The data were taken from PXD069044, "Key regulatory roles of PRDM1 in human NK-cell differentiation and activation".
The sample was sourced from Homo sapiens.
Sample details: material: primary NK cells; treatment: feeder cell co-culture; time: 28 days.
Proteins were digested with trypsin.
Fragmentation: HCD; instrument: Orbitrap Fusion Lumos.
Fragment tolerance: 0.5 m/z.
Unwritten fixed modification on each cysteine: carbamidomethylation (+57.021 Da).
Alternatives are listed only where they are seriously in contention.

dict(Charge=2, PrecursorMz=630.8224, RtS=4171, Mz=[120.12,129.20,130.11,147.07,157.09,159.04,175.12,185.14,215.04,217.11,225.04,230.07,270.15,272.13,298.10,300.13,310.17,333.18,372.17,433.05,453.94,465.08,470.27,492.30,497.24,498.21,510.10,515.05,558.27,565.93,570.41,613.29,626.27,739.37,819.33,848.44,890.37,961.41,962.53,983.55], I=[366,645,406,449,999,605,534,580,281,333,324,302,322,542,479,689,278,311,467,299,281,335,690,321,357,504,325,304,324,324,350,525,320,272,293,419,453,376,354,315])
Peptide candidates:
#1 (+42.01)-SGLAATTFHWK, probability 0.99
Elemental formula: C59H85N15O16
Mass error: +0.3 ppm
Protein match: Isoform 2 of Utrophin (UTRN, P46939-2)
Protein's organism: Homo sapiens
Precursor neutral mass: 1259.630 Da
Order not shown by the fragments: S1-L3, T6-F8
Peaks accounted for: 470.27 = y3; 300.13 = b3; 272.13 = a3; 890.37 = y7; 147.07 = y1; 961.41 = y8; 120.12 = immonium F; 626.27 = b7-H2O; 333.18 = y2; 819.33 = y6